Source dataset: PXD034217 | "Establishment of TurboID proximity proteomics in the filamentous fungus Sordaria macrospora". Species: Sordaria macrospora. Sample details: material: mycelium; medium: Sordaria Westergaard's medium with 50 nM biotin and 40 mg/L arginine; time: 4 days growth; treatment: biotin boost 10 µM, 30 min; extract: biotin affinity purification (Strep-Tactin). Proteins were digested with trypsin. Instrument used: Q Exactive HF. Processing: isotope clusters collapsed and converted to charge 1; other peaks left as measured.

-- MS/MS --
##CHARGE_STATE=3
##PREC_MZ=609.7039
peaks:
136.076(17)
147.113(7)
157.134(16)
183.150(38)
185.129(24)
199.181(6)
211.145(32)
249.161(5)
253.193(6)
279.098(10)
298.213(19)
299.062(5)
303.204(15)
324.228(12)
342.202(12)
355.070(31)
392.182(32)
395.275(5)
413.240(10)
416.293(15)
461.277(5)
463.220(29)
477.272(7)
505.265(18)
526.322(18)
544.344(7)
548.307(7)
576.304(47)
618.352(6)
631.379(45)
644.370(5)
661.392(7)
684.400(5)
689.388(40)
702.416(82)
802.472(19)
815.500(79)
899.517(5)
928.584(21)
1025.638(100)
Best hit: LAIIDYIPLLASQLGVK
Confidence: 0.99
Mods: none
Calculated monoisotopic mass: 1826.0917 Da
Explained intensity: 79%
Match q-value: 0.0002
Order not shown by the fragments: L1-A2, I4-D5, Q13-L14, G15-V16
Peaks accounted for:
y1: 147.113
y3: 303.204
y5: 544.344
y6: 631.379
y7: 702.416
y8: 815.500
y9: 928.584
y10: 1025.638
b2: 185.129
b3: 298.213
b5: 526.322
b6: 689.388
b7: 802.472
b8: 899.517
y7-18: 684.400
a2: 157.134
a6: 661.392
internal IP-28: 183.150
internal IP: 211.145
internal DY: 279.098
internal IPL: 324.228
internal IID: 342.202
internal IDY: 392.182
internal AIID: 413.240
internal IIDY: 505.265
Y immonium: 136.076